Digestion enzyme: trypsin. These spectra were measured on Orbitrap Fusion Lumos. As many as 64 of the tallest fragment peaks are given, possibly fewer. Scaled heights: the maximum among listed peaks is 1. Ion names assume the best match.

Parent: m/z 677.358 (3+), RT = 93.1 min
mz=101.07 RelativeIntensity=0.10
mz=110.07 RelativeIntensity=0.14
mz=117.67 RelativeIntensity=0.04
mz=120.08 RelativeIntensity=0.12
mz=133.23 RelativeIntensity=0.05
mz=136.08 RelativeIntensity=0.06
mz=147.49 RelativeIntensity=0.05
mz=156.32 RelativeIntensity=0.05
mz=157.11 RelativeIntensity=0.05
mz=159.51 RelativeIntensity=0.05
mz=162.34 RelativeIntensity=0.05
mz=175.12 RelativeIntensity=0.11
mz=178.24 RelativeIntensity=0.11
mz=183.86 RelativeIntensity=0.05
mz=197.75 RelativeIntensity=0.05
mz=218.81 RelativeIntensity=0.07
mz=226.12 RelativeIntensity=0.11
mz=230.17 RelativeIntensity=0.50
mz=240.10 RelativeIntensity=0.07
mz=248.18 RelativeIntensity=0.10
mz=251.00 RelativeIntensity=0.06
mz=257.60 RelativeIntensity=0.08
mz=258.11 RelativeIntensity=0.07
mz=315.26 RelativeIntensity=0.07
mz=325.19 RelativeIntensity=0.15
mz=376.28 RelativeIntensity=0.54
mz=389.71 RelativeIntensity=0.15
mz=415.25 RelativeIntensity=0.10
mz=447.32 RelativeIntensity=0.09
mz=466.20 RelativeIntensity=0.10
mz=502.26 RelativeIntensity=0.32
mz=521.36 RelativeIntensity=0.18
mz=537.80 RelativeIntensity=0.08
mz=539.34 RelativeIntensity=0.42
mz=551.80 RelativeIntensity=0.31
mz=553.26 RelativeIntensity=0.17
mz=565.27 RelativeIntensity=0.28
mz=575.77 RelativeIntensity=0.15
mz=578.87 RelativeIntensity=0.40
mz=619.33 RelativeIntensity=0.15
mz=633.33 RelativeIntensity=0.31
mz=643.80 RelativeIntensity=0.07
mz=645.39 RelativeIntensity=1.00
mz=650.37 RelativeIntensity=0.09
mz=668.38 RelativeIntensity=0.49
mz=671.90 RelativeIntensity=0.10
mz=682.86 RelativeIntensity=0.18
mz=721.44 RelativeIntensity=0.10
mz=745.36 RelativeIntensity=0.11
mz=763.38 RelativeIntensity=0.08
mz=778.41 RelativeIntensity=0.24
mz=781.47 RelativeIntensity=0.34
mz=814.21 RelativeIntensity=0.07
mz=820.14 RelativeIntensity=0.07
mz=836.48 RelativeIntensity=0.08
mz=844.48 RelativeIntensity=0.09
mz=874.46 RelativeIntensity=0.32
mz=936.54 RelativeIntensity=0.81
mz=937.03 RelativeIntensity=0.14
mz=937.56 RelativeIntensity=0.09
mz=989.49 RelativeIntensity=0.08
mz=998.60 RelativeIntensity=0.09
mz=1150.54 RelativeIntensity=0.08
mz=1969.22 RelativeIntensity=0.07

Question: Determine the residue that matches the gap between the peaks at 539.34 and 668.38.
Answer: Here the gap is 129.04, a match for glutamate (E) with its residue mass of 129.04.

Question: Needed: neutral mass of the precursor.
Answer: 2029.052 Da. Working: subtract the proton mass 1.00728 from the m/z, then multiply by 3.

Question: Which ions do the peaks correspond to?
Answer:
immonium Q: 101.07
immonium H: 110.07
immonium Y: 136.08
tag ion: 230.17
y1: 376.28
b4: 466.20
y2: 539.34
b5: 565.27
b11(2+): 575.77
y3-H2O: 650.37
y3: 668.38
b7-H2O: 745.36
b7: 763.38
y4: 781.47
y6: 937.56
b11: 1150.54

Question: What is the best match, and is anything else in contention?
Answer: HNDVVPTMAQGVIEYK[TMT6plex], probability 90%; else HNDVVPTMAQGVLEYK[TMT6plex], probability 5%
The I/L forms fit the peaks equally well.

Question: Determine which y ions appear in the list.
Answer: y1, y2, y3, y4 and y6.

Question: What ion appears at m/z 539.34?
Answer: Identity of m/z 539.34: y2 - the last 2 residues (YK), charge 1+.